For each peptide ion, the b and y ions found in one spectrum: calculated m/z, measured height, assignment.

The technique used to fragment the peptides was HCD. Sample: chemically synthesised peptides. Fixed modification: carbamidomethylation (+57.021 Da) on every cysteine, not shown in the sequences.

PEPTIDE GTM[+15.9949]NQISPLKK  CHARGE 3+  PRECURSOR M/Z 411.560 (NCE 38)
{147.113, 3472} y1
{159.076, 2141} b2
{243.176, 1976} y4(2+)
{275.208, 10000} y2
{286.692, 471} y5(2+)
{306.112, 1321} b3
{388.292, 2947} y3
{420.155, 2686} b4
{485.345, 9429} y4
{548.213, 2107} b5
{572.377, 6309} y5
{685.461, 1049} y6

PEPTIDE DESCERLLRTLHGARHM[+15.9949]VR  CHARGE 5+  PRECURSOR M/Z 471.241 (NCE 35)
{175.119, 10000} y1
{245.077, 7085} b2
{274.187, 1088} y2
{279.644, 514} y4(2+)
{327.172, 1702} y8(3+)
{393.214, 817} y6(2+)
{421.223, 823} y3
{421.724, 7935} y7(2+)
{450.583, 925} y11(3+)
{488.277, 1337} y12(3+)
{525.972, 1748} y13(3+)
{546.796, 3535} y9(2+)
{597.320, 1932} y10(2+)

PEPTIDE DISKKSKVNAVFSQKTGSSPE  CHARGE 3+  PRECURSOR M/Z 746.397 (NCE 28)
{148.060, 793} y1
{229.118, 822} b2
{245.113, 10000} y2
{316.150, 267} b3
{332.145, 1141} y3
{443.771, 385} b8(2+)
{500.793, 468} b9(2+)
{536.311, 1857} b10(2+)
{572.340, 1129} b5
{577.246, 381} y6
{585.846, 5498} b11(2+)
{659.372, 2474} b6
{659.380, 2474} b12(2+)
{702.896, 577} b13(2+)
{705.341, 879} y7
{766.925, 937} b14(2+)
{833.400, 583} y8
{886.536, 350} b8
{897.473, 595} y17(2+)
{910.007, 312} b17(2+)
{920.432, 2375} y9
{953.523, 693} b18(2+)
{961.521, 441} y18(2+)
{997.039, 4219} b19(2+)
{1005.037, 523} y19(2+)
{1067.500, 3418} y10
{1166.569, 325} y11
{1170.684, 643} b11

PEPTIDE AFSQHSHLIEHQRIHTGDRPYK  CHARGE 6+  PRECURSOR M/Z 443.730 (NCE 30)
{147.113, 10000} y1
{219.113, 2343} b2
{310.176, 2856} y2
{407.229, 6475} y3
{418.717, 1865} y7(2+)
{487.246, 2764} y8(2+)
{503.267, 8286} y12(3+)
{546.282, 5542} y13(3+)
{583.976, 4346} y14(3+)
{621.671, 2350} y15(3+)
{685.868, 3667} y11(2+)
{696.368, 4131} y17(3+)
{735.378, 2559} y6
{754.397, 4001} y12(2+)
{818.919, 4490} y13(2+)
{836.426, 2283} y7

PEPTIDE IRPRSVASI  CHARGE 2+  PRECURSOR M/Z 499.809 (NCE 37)
{132.102, 699} y1
{219.134, 1132} y2
{262.177, 429} b4(2+)
{270.192, 570} b2
{290.171, 65} y3
{305.693, 311} b5(2+)
{355.227, 189} b6(2+)
{390.746, 289} b7(2+)
{434.262, 654} b8(2+)
{443.267, 10000} y8(2+)
{523.346, 56} b4
{632.373, 70} y6
{709.447, 55} b6
{729.425, 2788} y7
{780.484, 46} b7
{885.526, 59} y8

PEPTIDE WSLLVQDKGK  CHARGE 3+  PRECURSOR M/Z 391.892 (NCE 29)
{147.113, 1522} y1
{166.618, 181} y3(2+)
{204.134, 3428} y2
{224.132, 206} y4(2+)
{274.119, 1499} b2
{288.161, 330} y5(2+)
{332.229, 5073} y3
{337.695, 1813} y6(2+)
{387.203, 760} b3
{394.237, 2485} y7(2+)
{447.256, 5244} y4
{450.779, 828} y8(2+)
{494.295, 1483} y9(2+)
{500.287, 247} b4
{575.315, 8223} y5
{674.383, 10000} y6
{787.467, 6240} y7

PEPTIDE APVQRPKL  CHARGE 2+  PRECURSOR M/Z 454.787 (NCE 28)
{132.102, 92} y1
{169.097, 1260} b2
{260.197, 69} y2
{268.166, 310} b3
{276.666, 22} b5(2+)
{321.208, 23} y5(2+)
{325.193, 118} b6(2+)
{357.250, 366} y3
{370.742, 666} y6(2+)
{389.240, 646} b7(2+)
{396.224, 132} b4
{419.269, 10000} y7(2+)
{513.351, 623} y4
{552.325, 348} b5
{641.409, 2563} y5
{649.378, 32} b6
{740.478, 2878} y6
{777.473, 96} b7
{837.531, 530} y7

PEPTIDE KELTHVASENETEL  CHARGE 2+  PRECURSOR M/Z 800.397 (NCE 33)
{132.102, 1877} y1
{258.145, 1543} b2
{261.145, 1757} y2
{362.192, 2001} y3
{371.229, 1777} b3
{390.224, 945} b7(2+)
{433.740, 1056} b8(2+)
{472.277, 1772} b4
{491.235, 535} y4
{498.261, 2413} b9(2+)
{555.283, 7295} b10(2+)
{605.278, 381} y5
{609.336, 5122} b5
{619.804, 8447} b11(2+)
{670.328, 5449} b12(2+)
{708.404, 10000} b6
{734.849, 2856} b13(2+)
{779.441, 6030} b7
{866.473, 2059} b8
{995.516, 3135} b9
{1109.559, 2878} b10
{1128.517, 565} y10
{1238.601, 3457} b11
{1339.649, 1119} b12